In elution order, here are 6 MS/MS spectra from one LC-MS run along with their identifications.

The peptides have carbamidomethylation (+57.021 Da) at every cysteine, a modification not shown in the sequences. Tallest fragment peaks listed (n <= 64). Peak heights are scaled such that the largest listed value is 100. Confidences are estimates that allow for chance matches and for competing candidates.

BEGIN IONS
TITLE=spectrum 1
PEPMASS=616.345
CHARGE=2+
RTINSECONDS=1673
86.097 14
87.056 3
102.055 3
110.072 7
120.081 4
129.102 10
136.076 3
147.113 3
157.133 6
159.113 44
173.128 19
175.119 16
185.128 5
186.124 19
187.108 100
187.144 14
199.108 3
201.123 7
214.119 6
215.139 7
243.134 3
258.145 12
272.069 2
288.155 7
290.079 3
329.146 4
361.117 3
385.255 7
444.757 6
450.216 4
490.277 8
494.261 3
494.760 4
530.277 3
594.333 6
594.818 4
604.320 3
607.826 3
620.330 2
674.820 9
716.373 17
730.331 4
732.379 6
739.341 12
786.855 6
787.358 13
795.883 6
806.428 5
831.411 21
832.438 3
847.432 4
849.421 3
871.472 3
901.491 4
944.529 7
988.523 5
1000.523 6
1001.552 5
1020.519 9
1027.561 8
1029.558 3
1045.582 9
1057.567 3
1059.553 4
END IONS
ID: TIEAFREPLR (prob. 90%)
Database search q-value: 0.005
Residues whose order the peaks leave open: T1-I2, A4-E7, P8-L9
Ions assigned: 86.097 [imm(L/I)]; 102.055 [imm(E)]; 120.081 [imm(F)]; 175.119 [y1]; 187.144 [a2]; 215.139 [b2]; 385.255 [y3]; 444.757 [y7^2]; 607.826 [parent-NH3^2]; 847.432 [b7]; 871.472 [y7-NH3]; 1000.523 [y8-NH3]; 1057.567 [b9]

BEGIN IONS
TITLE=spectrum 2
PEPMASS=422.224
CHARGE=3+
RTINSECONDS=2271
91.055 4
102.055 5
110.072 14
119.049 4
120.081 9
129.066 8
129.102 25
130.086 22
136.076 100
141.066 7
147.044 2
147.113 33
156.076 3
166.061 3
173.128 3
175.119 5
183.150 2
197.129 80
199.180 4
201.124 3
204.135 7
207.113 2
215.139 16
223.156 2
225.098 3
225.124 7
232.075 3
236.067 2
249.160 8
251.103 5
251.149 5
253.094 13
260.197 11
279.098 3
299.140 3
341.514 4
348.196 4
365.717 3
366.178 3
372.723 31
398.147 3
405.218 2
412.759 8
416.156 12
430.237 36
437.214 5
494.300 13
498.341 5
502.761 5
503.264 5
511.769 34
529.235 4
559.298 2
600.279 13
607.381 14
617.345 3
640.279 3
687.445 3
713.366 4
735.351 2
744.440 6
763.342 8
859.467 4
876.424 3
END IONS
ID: ELYDHLAYLK (prob. 99%)
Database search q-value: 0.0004
Residues whose order the peaks leave open: E1-L2, A7-Y8
Ions assigned: 102.055 [a1]; 110.072 [imm(H)]; 129.102 [y1-H2O]; 130.086 [y1-NH3]; 136.076 [imm(Y)]; 147.113 [y1]; 215.139 [a2]; 223.156 [int. HL-CO]; 225.098 [int. DH-CO]; 225.124 [b2-H2O]; 251.103 [int. YD-CO]; 251.149 [int. HL]; 253.094 [int. DH]; 260.197 [y2]; 279.098 [int. YD]; 341.514 [y8^3]; 366.178 [int. DHL]; 372.723 [y6^2]; 416.156 [int. YDH]; 430.237 [y7^2]; 437.214 [int. DHLA]; 494.300 [y4]; 502.761 [y8-H2O^2]; 503.264 [y8-H2O^2 13C]; 511.769 [y8^2]; 607.381 [y5]; 744.440 [y6]; 859.467 [y7]

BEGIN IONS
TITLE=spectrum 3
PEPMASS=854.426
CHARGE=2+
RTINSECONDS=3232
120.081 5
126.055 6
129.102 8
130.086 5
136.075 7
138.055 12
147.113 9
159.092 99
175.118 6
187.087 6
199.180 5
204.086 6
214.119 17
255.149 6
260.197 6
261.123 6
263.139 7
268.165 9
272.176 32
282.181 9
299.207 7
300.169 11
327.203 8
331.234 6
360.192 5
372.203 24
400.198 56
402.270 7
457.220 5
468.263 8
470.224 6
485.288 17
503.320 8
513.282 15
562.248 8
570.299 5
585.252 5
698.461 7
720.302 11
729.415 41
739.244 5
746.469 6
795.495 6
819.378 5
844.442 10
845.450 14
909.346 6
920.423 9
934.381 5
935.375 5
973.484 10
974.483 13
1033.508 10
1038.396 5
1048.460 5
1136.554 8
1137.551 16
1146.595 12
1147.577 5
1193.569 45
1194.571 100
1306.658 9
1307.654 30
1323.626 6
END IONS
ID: SDPYVILTVGAQECR (prob. 90%)
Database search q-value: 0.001
Residues whose order the peaks leave open: S1-V5, G10-C14
Ions assigned: 136.075 [imm(Y)]; 175.118 [y1]; 562.248 [b5]; 720.302 [y6]; 819.378 [y7]; 920.423 [y8]; 1033.508 [y9]; 1146.595 [y10]

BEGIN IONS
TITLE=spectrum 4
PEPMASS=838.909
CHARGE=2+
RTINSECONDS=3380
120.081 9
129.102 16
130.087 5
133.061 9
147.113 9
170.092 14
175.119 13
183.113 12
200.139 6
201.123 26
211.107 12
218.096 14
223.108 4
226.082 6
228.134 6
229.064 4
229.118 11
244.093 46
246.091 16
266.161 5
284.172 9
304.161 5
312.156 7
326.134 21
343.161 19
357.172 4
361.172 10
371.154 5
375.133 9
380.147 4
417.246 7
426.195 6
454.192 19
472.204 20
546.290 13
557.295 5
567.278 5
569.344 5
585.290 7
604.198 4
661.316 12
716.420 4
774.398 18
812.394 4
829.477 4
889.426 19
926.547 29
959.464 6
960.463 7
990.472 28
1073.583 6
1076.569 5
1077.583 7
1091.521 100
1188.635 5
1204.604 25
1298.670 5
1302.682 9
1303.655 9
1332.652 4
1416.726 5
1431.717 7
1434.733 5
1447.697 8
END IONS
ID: NMENDFPLFTAIHK (prob. 99%)
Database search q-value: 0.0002
Residues whose order the peaks leave open: N1-M2, T10-I12
Ions assigned: 120.081 [imm(F)]; 129.102 [y1-H2O]; 130.087 [y1-NH3]; 147.113 [y1]; 218.096 [a2]; 229.064 [b2-NH3]; 246.091 [b2]; 266.161 [y2-H2O]; 284.172 [y2]; 375.133 [b3]; 569.344 [y5]; 604.198 [b5]; 716.420 [y6]; 829.477 [y7]; 926.547 [y8]; 1188.635 [y10]; 1302.682 [y11]; 1431.717 [y12]
Likely interfering peptide: EVDQITTDIDELER, 2+, precursor 838.40. Ions: 175.119 [y1]; 229.118 [b2]; 304.161 [y2]; 417.246 [y3]; 472.204 [b4]; 546.290 [y4]; 585.290 [b5]; 661.316 [y5]; 774.398 [y6]; 889.426 [y7]; 990.472 [y8]; 1091.521 [y9]; 1204.604 [y10]; 1447.697 [y12]

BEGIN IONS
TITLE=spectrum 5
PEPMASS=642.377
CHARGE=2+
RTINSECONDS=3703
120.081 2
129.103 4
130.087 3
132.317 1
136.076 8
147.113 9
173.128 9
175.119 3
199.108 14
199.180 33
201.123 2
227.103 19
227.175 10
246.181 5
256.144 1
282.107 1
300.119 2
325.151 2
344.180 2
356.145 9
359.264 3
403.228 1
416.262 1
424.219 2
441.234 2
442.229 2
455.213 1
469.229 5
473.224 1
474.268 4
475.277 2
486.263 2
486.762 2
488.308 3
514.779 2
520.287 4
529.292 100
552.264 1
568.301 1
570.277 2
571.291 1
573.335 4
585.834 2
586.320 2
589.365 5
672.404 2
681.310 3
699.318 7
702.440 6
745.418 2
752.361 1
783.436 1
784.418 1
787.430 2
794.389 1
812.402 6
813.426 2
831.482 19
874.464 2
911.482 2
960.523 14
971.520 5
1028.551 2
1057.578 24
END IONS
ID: LLPEELTEIVK (prob. 99%)
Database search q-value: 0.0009
Residues whose order the peaks leave open: L6-T7
Ions assigned: 129.103 [y1-H2O]; 130.087 [y1-NH3]; 147.113 [y1]; 199.108 [int. PE-CO]; 199.180 [a2]; 227.103 [int. PE]; 227.175 [b2]; 246.181 [y2]; 344.180 [int. ELT]; 356.145 [int. PEE]; 359.264 [y3]; 469.229 [int. LPEE]; 473.224 [int. EELT]; 488.308 [y4]; 520.287 [y9-H2O^2]; 529.292 [y9^2]; 570.277 [int. PEELT]; 585.834 [y10^2]; 699.318 [int. PEELTE]; 702.440 [y6]; 831.482 [y7]; 960.523 [y8]; 1057.578 [y9]
Likely interfering peptide: SIPGSTVFYPSDVVAVER, 3+, precursor 641.67. Ions: 175.119 [y1]; 201.123 [b2]; 403.228 [y3]; 442.229 [b5]; 474.268 [y4]; 573.335 [y5]; 672.404 [y6]; 787.430 [y7]; 874.464 [y8]; 971.520 [y9]

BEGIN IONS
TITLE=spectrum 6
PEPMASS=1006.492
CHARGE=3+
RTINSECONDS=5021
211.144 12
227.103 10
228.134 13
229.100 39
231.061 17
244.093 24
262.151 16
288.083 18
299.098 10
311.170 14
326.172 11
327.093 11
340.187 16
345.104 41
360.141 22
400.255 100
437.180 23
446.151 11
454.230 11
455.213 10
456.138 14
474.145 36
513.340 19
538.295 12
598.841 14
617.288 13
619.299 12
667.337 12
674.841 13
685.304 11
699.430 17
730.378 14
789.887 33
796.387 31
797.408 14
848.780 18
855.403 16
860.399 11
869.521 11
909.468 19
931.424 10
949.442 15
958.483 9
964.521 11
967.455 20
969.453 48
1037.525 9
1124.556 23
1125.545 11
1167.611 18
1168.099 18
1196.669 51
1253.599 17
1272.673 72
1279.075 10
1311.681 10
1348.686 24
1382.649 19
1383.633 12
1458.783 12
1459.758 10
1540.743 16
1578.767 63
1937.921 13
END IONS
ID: DDGGEPIENYIVEKFDPETGIWLPVGK (prob. 90%)
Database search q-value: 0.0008
Residues whose order the peaks leave open: P6-I7, E8-Y10, I11-K14, P17-T19, G20-I21, P24-K27
Ions assigned: 231.061 [b2]; 244.093 [int. GGE]; 288.083 [b3]; 327.093 [b4-H2O]; 340.187 [int. EPI]; 345.104 [b4]; 400.255 [y4]; 446.151 [a5]; 454.230 [int. PIEN]; 456.138 [b5-H2O]; 474.145 [b5]; 513.340 [y5]; 598.841 [y11^2]; 699.430 [y6]; 730.378 [int. PIENYI]; 869.521 [y8]; 964.521 [y17^2]; 1167.611 [y20^2]; 1196.669 [y11]; 1272.673 [y22^2]; 1311.681 [y12]; 1458.783 [y13]

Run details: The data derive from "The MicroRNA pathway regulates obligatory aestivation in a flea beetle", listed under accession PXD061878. The sample comes from Psylliodes chrysocephalus. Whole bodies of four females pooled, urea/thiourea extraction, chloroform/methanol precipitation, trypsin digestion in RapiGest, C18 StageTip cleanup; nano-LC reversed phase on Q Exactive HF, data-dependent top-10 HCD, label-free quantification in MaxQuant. Sample conditions: material: whole body, adult females (pool of 4). The digestion used trypsin. Fragmentation type: HCD.